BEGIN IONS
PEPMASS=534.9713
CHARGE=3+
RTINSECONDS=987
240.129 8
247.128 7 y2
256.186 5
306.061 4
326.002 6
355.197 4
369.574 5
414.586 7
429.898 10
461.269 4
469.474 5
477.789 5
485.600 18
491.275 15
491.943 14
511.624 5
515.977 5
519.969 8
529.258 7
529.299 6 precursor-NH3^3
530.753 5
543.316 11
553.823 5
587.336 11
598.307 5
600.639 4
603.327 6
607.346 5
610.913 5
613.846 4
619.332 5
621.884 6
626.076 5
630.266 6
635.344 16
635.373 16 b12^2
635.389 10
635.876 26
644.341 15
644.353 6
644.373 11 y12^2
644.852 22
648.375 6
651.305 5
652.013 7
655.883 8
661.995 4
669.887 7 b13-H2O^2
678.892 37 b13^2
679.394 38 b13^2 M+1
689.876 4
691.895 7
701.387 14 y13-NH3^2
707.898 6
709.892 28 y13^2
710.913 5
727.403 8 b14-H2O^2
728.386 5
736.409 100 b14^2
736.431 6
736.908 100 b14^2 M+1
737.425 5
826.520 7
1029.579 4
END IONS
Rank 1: ALMQKARKTAGLSDL
How sure: fairly confident, 90%
Other possibilities: nothing close
Monoisotopic mass: 1601.8923 Da | Intensity explained: 49% | Bond coverage: 5 of 14 | Protein match: Tumor susceptibility gene 101 protein (Tsg101, Q61187) | Location: 376-390 | Neutral mass: 1601.892 Da | Order taken from the database: A1-L2, Q4-L12

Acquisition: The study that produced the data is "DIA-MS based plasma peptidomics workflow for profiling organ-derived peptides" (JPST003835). Species of origin: Mus musculus. Sample conditions: material: pancreas; extract: endogenous peptide extract. Protease treatment was omitted before the peptides were measured. MS used: timsTOF HT.